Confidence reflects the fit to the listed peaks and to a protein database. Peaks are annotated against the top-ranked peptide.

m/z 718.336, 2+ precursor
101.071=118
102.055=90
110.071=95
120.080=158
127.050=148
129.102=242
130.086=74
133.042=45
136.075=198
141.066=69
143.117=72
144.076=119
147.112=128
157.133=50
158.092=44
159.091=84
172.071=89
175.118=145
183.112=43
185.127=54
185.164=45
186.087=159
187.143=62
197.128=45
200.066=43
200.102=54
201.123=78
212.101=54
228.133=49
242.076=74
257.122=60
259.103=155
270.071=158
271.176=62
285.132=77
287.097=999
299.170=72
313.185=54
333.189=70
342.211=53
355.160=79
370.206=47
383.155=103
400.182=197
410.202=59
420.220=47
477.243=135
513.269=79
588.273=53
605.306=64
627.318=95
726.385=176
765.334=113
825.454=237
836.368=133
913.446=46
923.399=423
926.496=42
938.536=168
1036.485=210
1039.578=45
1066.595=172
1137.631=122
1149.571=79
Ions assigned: 101.071: imm Q, 129.102: y1-H2O, 130.086: y1-NH3, 133.042: imm C(cam), 144.076: a1, 147.112: y1, 158.092: internal-QG-CO, 159.091: imm W, 172.071: b1, 183.112: internal-LS-H2O, 186.087: internal-QG, 201.123: internal-LS, 259.103: a2, 270.071: b2-NH3, 287.097: b2, 333.189: y2, 383.155: b3-NH3, 400.182: b3, 420.220: y3, 477.243: y4, 513.269: b4, 588.273: y5-NH3, 605.306: y5, 765.334: y6, 836.368: y7, 923.399: y8, 1036.485: y9, 1149.571: y10
Best candidate: [+57.0215]-NDLLSAC[+57.0215]QGSWK
Estimated confidence: 0.70
Other contenders: ND[+57.0215]LLSAC[+57.0215]QGSWK [0.15]
Positional isomers that this scan does not fully resolve.
Precursor neutral mass: 1434.657 Da

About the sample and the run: The biological material was derived from Phaeodactylum tricornutum. The sample was digested using trypsin. Mass spectrometer: Q Exactive Plus.